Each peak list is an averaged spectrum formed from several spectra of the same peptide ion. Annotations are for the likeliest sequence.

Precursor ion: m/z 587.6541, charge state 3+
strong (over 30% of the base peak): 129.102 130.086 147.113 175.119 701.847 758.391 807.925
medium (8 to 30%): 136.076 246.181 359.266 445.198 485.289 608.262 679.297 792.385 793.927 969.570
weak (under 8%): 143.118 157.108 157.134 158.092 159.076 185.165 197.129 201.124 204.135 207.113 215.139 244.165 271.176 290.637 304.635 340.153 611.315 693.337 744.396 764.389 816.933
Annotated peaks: b11²⁺ (701.847), y1 (147.113), y1-H2O (129.102), y1-NH3 (130.086), b12²⁺ (758.391), b13²⁺ (807.925), b5 (679.297), Imm-Y (136.076), y13-H2O²⁺ (793.927), y8 (969.570), y2 (246.181), b6 (792.385), y3 (359.266), y8²⁺ (485.289), b4 (608.262), b3 (445.198), b11-NH3²⁺ (693.337), int(PERLD) (611.315), b5²⁺ (340.153), a6 (764.389), b4²⁺ (304.635)
Peptide: RQC[Carbamidomethyl]YALPERLDLVK, 99%
Modified residues: carbamidomethylation on C3; Molecular formula: C77H129N23O22S; Monoisotopic mass: 1759.9403 Da; Backbone bonds with an ion: 7 of 13; Protein's organism: Escherichia coli

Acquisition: Sample species: Escherichia coli. Peptides were fragmented with HCD.